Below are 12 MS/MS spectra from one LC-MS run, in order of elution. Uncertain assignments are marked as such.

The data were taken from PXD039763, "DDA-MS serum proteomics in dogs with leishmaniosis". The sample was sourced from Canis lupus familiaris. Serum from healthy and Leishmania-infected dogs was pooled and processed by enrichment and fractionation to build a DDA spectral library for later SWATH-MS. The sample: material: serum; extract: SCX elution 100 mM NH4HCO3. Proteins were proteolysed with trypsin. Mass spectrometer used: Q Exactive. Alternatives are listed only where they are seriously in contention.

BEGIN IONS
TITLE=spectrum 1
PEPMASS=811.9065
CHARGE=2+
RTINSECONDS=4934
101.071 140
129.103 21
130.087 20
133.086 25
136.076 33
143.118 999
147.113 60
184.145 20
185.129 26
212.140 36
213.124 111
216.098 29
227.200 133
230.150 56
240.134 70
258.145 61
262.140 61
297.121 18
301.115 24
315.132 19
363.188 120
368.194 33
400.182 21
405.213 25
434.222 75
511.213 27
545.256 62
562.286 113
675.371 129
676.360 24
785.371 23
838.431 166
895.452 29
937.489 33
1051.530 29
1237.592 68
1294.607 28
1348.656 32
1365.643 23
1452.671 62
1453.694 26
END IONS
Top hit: no reliable match

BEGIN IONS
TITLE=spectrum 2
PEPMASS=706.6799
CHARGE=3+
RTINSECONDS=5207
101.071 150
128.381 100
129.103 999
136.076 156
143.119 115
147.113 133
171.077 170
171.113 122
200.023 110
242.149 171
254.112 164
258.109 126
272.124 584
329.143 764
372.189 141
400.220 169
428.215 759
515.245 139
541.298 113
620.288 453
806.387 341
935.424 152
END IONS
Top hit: (cam)-VDGVIQDTGIQESVTEQDK
Estimated probability: 40%
Fragment assignments:
imm Q	101.071
a1	129.103
int. GI-CO	143.119
y1	147.113
int. GI	171.113
int. IQ	242.149
b2-H2O	254.112
int. QE	258.109
b2	272.124
b3	329.143
y3-H2O	372.189
a4	400.220
b4	428.215
b5	541.298
y5	620.288
y7	806.387
y8	935.424

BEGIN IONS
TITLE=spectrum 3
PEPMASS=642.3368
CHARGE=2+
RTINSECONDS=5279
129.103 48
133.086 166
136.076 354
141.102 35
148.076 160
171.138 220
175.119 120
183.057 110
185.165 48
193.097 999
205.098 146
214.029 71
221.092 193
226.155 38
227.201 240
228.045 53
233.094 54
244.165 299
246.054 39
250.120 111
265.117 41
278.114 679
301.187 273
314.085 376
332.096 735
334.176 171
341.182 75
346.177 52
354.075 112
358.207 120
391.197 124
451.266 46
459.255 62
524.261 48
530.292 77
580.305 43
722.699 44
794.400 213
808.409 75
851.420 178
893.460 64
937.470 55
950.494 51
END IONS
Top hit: (cam)-YGLVTYATNPK
Estimated probability: 70%
Fragment assignments:
y1-H2O	129.103
imm Y	136.076
a1	193.097
b1	221.092
y2-H2O	226.155
y2	244.165
a2	250.120
int. TY	265.117
b2	278.114
y3-NH3	341.182
y3	358.207
b3	391.197
y4	459.255
y5	530.292
y7	794.400

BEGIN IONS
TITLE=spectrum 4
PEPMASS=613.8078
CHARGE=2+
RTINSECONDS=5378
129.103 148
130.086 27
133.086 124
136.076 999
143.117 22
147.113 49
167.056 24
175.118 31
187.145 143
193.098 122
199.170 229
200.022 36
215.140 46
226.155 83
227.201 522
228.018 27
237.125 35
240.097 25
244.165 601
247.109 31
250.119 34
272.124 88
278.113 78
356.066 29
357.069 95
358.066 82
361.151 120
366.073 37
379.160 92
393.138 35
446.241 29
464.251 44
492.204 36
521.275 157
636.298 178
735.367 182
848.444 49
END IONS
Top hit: GGYTLVD(cam)GYPK
Estimated probability: 65%
Fragment assignments:
y1-H2O	129.103
y1-NH3	130.086
imm Y	136.076
y1	147.113
int. TL-CO	187.145
int. TL	215.140
y2-H2O	226.155
y2	244.165
a3	250.119
int. VD(cam)	272.124
b3	278.113
b4-H2O	361.151
b4	379.160
int. D(cam)GY	393.138
y4-H2O	446.241
y4	464.251
y5	636.298
y6	735.367
y7	848.444

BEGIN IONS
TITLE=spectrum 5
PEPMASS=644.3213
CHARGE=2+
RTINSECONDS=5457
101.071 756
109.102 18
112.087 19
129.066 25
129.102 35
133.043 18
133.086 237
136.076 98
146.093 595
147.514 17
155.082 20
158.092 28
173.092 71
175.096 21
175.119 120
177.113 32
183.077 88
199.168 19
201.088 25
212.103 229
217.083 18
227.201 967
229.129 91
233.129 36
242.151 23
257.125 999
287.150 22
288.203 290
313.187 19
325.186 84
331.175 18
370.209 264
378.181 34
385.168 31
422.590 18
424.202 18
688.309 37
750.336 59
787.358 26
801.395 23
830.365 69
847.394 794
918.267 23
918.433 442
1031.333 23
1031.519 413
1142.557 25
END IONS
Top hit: QQLAPYSDD(-h2o)LR
Estimated probability: 40%
Other candidates: QQLAPYSD(-h2o)DLR (prob. 40%); QQLAPYS(-h2o)DDLR (prob. 10%)
The site of the modification is ambiguous.
Fragment assignments (first sequence):
a1	101.071
imm R-NH3	112.087
imm Y	136.076
y1-NH3	158.092
y1	175.119
a2	229.129
int. QL	242.151
b2	257.125
y2	288.203
int. QLA	313.187
b3	370.209
y7++	424.202
y6	750.336
y7-NH3	830.365
y7	847.394
y8	918.433
y9	1031.519
y10-NH3	1142.557

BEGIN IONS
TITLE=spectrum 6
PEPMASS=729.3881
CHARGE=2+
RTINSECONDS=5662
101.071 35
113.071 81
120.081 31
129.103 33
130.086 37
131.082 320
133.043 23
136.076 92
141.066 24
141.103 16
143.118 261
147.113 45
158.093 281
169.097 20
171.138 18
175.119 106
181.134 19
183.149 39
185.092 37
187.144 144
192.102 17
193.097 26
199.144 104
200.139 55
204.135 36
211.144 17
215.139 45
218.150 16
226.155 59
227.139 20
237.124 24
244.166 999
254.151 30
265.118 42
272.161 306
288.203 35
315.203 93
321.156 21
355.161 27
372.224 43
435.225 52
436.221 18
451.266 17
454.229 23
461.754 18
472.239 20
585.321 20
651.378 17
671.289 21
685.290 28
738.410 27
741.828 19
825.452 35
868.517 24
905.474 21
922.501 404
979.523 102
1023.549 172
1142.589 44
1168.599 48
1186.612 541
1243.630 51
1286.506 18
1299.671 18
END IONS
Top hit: (cam)-TIYTPSSTVLYR
Estimated probability: 65%
Fragment assignments:
a1	131.082
imm Y	136.076
y1-NH3	158.093
y1	175.119
int. PS	185.092
int. YT-CO	237.124
a2	244.166
b2-H2O	254.151
int. YT	265.118
b2	272.161
y2-NH3	321.156
b3	435.225
y3	451.266
y8++	461.754
int. PSSTV	472.239
int. PSSTVL	585.321
y5	651.378
y6	738.410
y7	825.452
y8-NH3	905.474
y8	922.501
y9	1023.549
y10-H2O	1168.599
y10	1186.612

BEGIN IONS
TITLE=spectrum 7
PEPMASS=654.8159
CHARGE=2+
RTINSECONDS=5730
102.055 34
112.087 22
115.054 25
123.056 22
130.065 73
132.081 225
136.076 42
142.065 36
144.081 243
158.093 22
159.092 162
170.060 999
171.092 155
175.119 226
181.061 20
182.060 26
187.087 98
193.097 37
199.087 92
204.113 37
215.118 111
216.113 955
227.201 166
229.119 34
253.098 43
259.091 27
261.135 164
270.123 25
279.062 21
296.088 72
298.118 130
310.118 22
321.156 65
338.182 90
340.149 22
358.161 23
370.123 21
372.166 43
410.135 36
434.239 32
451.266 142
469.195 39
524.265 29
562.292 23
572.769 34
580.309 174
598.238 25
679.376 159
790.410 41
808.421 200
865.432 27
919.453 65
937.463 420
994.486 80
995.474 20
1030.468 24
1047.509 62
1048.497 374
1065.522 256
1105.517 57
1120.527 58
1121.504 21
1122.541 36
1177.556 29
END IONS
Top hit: (cam)-WQEEVELYR
Estimated probability: 75%
Fragment assignments:
imm E	102.055
imm R-NH3	112.087
imm Y	136.076
y1-NH3	158.093
imm W	159.092
y1	175.119
a1	216.113
int. EV	229.119
int. EE	259.091
y2-NH3	321.156
y2	338.182
int. EEV-H2O	340.149
int. EEV	358.161
b2	372.166
y3-NH3	434.239
y3	451.266
y4	580.309
y5	679.376
y6-H2O	790.410
y6	808.421
y7-H2O	919.453
y7	937.463
y8-H2O	1047.509
y8-NH3	1048.497
y8	1065.522

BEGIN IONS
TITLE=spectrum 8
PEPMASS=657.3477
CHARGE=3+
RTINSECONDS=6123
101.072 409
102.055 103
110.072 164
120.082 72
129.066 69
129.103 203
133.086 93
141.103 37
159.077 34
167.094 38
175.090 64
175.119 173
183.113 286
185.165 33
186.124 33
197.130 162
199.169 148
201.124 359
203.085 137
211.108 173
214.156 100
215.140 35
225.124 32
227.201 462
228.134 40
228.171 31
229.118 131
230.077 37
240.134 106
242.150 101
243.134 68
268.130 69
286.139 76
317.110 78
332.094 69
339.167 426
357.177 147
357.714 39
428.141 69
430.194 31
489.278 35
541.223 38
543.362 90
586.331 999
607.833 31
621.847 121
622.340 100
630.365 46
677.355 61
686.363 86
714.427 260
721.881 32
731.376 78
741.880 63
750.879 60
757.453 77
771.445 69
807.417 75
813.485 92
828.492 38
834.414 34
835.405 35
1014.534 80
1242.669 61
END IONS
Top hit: EVQQ(deam)VESGGELVKPGGSLR
Estimated probability: 80%
Other candidates: EVQQVESGGELVKPGGSLR isolated at M+1 (prob. 5%)
The extra dalton could be deamidation or an isotope peak.
Fragment assignments (first sequence):
imm Q	101.072
a1	102.055
y1	175.119
a2	201.124
b2-H2O	211.108
b2	229.118
b3-H2O	339.167
b3	357.177
y7++	357.714
y5	489.278
y6	586.331
y7	714.427

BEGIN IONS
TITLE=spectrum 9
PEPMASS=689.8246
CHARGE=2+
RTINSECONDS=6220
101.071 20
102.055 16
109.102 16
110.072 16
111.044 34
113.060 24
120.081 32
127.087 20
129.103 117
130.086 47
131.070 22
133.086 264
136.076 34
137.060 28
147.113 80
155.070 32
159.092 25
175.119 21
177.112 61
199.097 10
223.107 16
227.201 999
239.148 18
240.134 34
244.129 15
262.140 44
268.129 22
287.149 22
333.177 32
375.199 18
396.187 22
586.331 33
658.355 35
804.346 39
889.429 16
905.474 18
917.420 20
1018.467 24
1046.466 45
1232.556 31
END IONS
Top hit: (cam)-RPC(cam)FEGLEADK
Estimated probability: 45%
Other candidates: RPC(cam)FE(cam)GLEADK (prob. 25%)
The site of the modification is ambiguous.
Fragment assignments (first sequence):
imm E	102.055
imm F	120.081
y1-H2O	129.103
y1-NH3	130.086
y1	147.113
y2-H2O	244.129
y2	262.140
y3	333.177
b6	804.346
b7	917.420
b8	1046.466

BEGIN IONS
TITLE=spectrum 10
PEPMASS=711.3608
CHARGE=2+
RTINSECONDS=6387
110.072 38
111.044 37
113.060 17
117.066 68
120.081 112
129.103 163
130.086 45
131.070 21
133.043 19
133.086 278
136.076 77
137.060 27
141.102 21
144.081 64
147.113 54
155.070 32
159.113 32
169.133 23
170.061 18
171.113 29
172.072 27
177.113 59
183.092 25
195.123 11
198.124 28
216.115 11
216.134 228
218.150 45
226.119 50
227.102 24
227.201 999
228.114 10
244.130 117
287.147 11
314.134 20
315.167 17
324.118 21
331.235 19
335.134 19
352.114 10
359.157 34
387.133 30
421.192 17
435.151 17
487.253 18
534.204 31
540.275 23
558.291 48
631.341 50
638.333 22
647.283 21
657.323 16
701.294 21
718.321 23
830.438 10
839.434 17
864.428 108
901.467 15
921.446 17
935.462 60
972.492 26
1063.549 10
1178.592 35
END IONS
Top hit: (cam)-SVDKAPEC(cam)FLAK
Estimated probability: 70%
Fragment assignments:
a1	117.066
imm F	120.081
y1-H2O	129.103
y1-NH3	130.086
imm C(cam)	133.043
y1	147.113
a2	216.134
y2	218.150
b2-H2O	226.119
b2	244.130
int. DKA	315.167
y3	331.235
b3	359.157
int. PEC(cam)	387.133
int. C(cam)FL	421.192
b4	487.253
int. PEC(cam)F	534.204
b5-H2O	540.275
b5	558.291
y5	638.333
int. PEC(cam)FL	647.283
int. PEC(cam)FLA	718.321
y7	864.428
y8	935.462
y10	1178.592

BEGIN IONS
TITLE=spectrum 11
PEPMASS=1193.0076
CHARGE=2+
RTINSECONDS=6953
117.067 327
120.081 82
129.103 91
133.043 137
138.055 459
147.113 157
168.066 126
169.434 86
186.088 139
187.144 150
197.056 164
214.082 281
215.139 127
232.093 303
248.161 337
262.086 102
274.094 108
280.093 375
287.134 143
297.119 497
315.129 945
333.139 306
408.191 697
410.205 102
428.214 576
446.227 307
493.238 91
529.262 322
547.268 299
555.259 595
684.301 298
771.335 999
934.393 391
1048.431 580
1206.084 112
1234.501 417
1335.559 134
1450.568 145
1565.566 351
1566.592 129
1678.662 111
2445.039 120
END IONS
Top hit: (cam)-SSTLTC(cam)LDDTWNYSEFC(cam)TK
Estimated probability: 70%
Fragment assignments:
a1	117.067
imm F	120.081
y1-H2O	129.103
imm C(cam)	133.043
y1	147.113
int. TL-CO	187.144
b2-H2O	214.082
int. TL	215.139
b2	232.093
y2	248.161
int. TC(cam)	262.086
b3-H2O	315.129
b3	333.139
y3	408.191
b4-H2O	428.214
b4	446.227
b5-H2O	529.262
b5	547.268
y4	555.259
y5	684.301
y6	771.335
y7	934.393
y8	1048.431
y9	1234.501
y10	1335.559
y11	1450.568

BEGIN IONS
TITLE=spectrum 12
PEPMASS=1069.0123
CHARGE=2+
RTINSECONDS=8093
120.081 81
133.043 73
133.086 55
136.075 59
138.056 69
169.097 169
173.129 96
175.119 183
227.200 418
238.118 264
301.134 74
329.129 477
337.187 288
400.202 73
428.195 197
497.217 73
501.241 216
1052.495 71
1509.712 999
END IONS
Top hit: SIPAC(cam)VPWSSYLFQPNDR
Estimated probability: 60%
Fragment assignments:
imm F	120.081
imm C(cam)	133.043
imm Y	136.075
int. PA	169.097
a2	173.129
y1	175.119
int. PAC(cam)	329.129
int. PAC(cam)V	428.195
y4	501.241
y8	1052.495
y12	1509.712